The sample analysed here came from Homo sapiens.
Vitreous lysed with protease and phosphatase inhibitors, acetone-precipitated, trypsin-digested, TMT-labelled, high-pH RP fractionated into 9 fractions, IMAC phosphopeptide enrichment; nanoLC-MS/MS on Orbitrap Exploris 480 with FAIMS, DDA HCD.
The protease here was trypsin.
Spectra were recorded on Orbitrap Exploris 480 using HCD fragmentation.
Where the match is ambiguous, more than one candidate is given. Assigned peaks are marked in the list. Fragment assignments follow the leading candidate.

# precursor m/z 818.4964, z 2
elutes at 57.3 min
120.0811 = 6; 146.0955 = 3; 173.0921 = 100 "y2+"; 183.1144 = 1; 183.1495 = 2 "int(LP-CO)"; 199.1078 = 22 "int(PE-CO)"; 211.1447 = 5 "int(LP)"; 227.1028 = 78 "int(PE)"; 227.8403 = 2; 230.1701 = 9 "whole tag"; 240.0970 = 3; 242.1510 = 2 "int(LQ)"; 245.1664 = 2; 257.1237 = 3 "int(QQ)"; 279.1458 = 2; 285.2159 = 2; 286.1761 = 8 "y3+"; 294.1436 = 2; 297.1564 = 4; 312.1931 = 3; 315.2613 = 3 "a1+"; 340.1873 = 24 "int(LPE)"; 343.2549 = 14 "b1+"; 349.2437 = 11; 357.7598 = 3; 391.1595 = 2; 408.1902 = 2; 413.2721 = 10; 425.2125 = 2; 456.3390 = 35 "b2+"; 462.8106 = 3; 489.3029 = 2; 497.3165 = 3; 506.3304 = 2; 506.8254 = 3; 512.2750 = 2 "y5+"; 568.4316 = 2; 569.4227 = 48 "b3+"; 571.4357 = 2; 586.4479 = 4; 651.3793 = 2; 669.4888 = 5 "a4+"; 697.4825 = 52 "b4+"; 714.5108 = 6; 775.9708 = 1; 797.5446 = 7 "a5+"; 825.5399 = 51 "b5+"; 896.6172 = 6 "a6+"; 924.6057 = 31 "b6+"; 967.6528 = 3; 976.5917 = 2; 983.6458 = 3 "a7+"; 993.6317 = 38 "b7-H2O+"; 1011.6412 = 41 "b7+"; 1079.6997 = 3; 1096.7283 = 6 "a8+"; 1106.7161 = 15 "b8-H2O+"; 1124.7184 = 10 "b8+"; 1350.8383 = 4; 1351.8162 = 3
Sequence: (+229.16)-LLLQQVSLPELPG - secure, 99%
Modifications: a TMT 6/10/11-plex tag on the N-terminus
Molecular formula: C73[13C]4H131N16[15N]O21
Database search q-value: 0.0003
Organism: Homo sapiens
Residues whose order the peaks leave open: P9-E10, P12-G13